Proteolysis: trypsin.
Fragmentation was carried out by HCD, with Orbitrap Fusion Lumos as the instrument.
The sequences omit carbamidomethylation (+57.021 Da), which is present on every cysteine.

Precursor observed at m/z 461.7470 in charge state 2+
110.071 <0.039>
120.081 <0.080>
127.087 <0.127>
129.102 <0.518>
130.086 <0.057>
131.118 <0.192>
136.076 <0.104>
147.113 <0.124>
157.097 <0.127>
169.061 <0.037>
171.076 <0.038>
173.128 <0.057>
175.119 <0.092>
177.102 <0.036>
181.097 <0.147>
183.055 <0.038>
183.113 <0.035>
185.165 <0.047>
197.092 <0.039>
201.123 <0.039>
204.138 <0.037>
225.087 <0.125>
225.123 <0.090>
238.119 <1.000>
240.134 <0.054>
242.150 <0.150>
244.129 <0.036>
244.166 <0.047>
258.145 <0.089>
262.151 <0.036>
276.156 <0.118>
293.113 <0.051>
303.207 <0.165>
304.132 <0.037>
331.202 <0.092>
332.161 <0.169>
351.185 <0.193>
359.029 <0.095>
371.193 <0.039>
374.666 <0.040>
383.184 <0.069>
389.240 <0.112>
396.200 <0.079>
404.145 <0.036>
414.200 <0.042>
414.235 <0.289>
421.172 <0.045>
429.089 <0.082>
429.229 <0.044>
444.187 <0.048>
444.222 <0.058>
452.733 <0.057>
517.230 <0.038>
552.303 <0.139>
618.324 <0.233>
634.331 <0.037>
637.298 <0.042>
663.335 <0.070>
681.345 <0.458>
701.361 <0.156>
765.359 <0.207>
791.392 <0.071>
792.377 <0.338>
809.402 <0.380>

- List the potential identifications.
  IQEYLEK (99%)

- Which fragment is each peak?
  129.10 [y1-H2O], 130.09 [y1-NH3], 136.08 [Y immonium], 147.11 [y1], 225.12 [b2-NH3], 242.15 [b2], 258.15 [y2-H2O], 276.16 [y2], 371.19 [b3], 389.24 [y3], 396.20 [y6-H2O^2+], 421.17 [internal QEY], 517.23 [b4-NH3], 552.30 [y4], 663.34 [y5-H2O], 681.35 [y5], 791.39 [y6-H2O], 792.38 [y6-NH3], 809.40 [y6]

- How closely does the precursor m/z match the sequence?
  The calculated m/z equals 461.7477; accordingly, the error equals -1.4 ppm.

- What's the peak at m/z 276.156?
  m/z 276.156: y2, the last 2 residues (EK), charge 1+.

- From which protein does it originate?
  Stromal cell-derived factor 1 (CXCL12, P48061), residues 79 to 85.